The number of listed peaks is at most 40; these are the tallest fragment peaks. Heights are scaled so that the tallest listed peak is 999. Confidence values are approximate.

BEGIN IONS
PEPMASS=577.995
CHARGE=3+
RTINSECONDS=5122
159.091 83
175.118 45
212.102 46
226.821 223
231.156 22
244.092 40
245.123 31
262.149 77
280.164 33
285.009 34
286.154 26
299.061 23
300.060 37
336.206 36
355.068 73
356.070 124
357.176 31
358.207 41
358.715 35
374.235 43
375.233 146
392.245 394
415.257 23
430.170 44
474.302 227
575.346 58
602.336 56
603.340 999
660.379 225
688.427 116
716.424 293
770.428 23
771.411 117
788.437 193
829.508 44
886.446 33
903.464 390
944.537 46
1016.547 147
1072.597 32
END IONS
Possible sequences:
1. (tmtpro)-SPNILDQWVLSR (confidence 99%)
Molecular formula: C72[13C]7H127N19[15N]2O22
Monoisotopic mass: 1730.9640 Da
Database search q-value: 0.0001
Order not shown by the fragments: P2-N3
Peak labels:
ion	m/z
b3	603.34
b1	392.25
y7	903.46
b4	716.42
y4	474.30
y5	660.38
y6	788.44
y8	1016.55
y3	375.23
y6-NH3	771.41
a4	688.43
imm. W	159.09
y2	262.15
a3	575.35
b6	944.54
int(PN)	212.10
y1	175.12
int(DQW)	430.17
b5	829.51
y3-NH3	358.21
int(DQ)	244.09
y7-NH3	886.45
b7	1072.60
int(LDQ)	357.18
y2-NH3	245.12
int(WV)	286.15
y6-H2O	770.43

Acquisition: The origin of the sample is Bdellovibrio bacteriovorus HD100. Experimental condition: strain: HD100 and K-12 MG1655; material: cell pellet; genotype: wild type; medium: Ca/HEPES buffer. The proteins were cleaved with trypsin. Spectrometer: Orbitrap Fusion Lumos.